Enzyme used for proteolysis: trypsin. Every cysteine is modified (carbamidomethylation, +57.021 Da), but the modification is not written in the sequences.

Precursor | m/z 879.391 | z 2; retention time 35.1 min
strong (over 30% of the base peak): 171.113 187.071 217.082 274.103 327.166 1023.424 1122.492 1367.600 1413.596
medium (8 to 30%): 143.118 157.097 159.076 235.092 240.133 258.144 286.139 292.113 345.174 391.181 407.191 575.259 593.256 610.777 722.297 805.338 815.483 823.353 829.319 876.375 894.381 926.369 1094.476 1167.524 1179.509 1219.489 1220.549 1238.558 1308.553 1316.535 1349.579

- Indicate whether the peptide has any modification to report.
  Yes, the following: deamidation on N8.

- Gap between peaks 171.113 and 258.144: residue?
  The peaks are 87.031 apart, matching serine (S) with residue mass 87.032.

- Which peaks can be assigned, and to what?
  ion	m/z
y2 +ES	235.092
y3 +G	292.113
y4 +V	391.181
y12	1219.489
y13 +P	1316.535
y14 +P	1413.596
b2 +AV	171.113
b3 +S	258.144
b4 +S	345.174
b12	1167.524
b13 +A	1238.558
b14 +E	1367.600
y2-H2O	217.082
y3-H2O	274.103
b3-H2O	240.133
b4-H2O	327.166
b13-H2O	1220.549
b14-H2O	1349.579
a2	143.118
int VG	157.097
int GE-CO	159.076
int GE	187.071
int EVG	286.139
int PPPN(deam)	407.191
int PPPN(deam)GE	593.256

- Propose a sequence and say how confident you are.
  #1 AVSSPPPN(deam)GEETAEVGES, 90%

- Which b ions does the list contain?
  b2, b3, b4, b12, b13 and b14.

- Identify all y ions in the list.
  y2, y3, y4, y12, y13 and y14.

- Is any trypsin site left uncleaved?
  None present.

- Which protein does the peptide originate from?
  PDZ GRASP-type domain-containing protein (SMACR_00391, A0A8S8ZN82), residues 365 to 382.